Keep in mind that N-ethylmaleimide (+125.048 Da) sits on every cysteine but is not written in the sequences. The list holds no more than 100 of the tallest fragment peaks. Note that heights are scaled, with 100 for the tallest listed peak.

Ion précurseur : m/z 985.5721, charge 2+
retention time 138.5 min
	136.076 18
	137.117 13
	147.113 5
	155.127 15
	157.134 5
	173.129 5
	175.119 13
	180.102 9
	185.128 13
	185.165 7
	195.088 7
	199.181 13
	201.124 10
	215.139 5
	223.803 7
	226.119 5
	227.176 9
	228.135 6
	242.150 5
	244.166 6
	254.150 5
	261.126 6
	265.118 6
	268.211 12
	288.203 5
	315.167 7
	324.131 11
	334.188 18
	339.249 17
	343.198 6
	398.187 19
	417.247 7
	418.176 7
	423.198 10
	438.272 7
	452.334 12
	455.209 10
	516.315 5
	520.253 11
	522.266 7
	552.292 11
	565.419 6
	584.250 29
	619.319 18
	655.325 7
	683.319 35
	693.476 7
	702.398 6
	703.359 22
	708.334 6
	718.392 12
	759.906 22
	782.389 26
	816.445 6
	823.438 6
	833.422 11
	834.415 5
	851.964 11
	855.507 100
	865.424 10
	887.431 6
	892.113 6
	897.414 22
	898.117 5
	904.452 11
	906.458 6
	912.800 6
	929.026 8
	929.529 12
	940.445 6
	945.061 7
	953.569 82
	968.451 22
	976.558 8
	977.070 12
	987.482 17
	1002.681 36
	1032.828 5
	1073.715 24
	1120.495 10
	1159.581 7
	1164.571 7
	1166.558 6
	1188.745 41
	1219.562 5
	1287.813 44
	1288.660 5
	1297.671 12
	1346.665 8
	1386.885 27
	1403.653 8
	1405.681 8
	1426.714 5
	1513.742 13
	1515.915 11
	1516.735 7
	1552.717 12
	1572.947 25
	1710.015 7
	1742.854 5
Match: IM(+15.99)HGEVVDAPVLQILAIK(+8.01) (confidence 0.99)
Modifications: oxidation on M2 and a heavy SILAC label on K18 | Error: +6.8 ppm | Bonds covered: 16 of 17 | Species: Drosophila melanogaster | Observed mass: 1969.130 Da
Peak labels: 855.507 [y16 2+] | 953.569 [precursor-CH4SO 2+] | 1287.813 [y12] | 1188.745 [y11] | 1002.681 [y9] | 683.319 [b6] | 584.250 [b5] | 1386.885 [y13] | 782.389 [b7] | 1572.947 [y15] | 1073.715 [y10] | 759.906 [b14 2+] | 897.414 [b8] | 703.359 [b13 2+] | 968.451 [b9] | 398.187 [b3] | 619.319 [b6-CH4SO] | 334.188 [b3-CH4SO] | 339.249 [y3] | 155.127 [y1] | 137.117 [y1-H2O] | 185.128 [internal LA] | 199.181 [internal IL-CO] | 268.211 [y2] | 929.529 [y17 2+ isotope] | 452.334 [y4] | 718.392 [b7-CH4SO] | 1515.915 [y14] | 324.131 [internal HGE] | 904.452 [b9-CH4SO] | 851.964 [b16 2+] | 520.253 [b5-CH4SO] | 833.422 [b8-CH4SO] | 423.198 [internal HGEV] | 455.209 [b4] | 227.176 [internal IL] | 929.026 [y17 2+] | 976.558 [precursor-H2O 2+] | 655.325 [a6] | 438.272 [internal PVLQ] | 195.088 [internal HG] | 693.476 [y6] | 1164.571 [b11] | 1710.015 [y16] | 565.419 [y5] | 261.126 [b2] | 816.445 [b15 2+] | 242.150 [internal LQ] | 157.134 [internal LA-CO]

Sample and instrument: The sample was sourced from Drosophila melanogaster. Conditions of this sample: strain: S2R+; material: cells; silac mix: Hakai knockdown (heavy) vs lacZ control knockdown (light), forward. The digest was prepared with trypsin. Instrument = Q Exactive Plus; fragmentation = HCD.